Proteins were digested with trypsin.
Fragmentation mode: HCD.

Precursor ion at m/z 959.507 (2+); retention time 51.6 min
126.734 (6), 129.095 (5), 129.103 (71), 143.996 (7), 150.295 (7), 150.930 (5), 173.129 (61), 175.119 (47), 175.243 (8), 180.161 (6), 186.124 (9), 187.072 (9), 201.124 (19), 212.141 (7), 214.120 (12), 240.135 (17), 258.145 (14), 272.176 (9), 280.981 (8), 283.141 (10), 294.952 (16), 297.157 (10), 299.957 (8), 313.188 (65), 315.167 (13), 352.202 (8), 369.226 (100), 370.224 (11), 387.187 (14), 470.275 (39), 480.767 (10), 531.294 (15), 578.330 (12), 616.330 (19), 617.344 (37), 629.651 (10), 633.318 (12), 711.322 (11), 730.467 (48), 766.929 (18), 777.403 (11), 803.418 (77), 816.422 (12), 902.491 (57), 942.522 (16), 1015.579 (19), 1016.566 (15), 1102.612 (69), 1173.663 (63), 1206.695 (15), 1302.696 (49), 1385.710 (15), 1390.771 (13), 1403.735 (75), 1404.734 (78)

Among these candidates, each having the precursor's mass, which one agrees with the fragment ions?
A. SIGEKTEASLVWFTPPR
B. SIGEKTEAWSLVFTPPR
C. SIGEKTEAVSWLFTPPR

Best fit: A

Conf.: secure, 99%
Fragment ions: 173.129 (a2), 175.119 (y1), 187.072 (GE internal), 201.124 (b2), 240.135 (b3-H2O), 258.145 (b3), 272.176 (y2), 297.157 (GEK-H2O internal), 315.167 (GEK internal), 352.202 (y3-NH3), 369.226 (y3), 387.187 (b4), 470.275 (y4), 578.330 (y10-H2O++), 616.330 (b6), 617.344 (y5), 803.418 (y6), 816.422 (b8), 902.491 (y7), 1015.579 (y8), 1102.612 (y9), 1173.663 (y10), 1302.696 (y11), 1385.710 (y12-H2O), 1403.735 (y12), 1404.734 (y12 13C)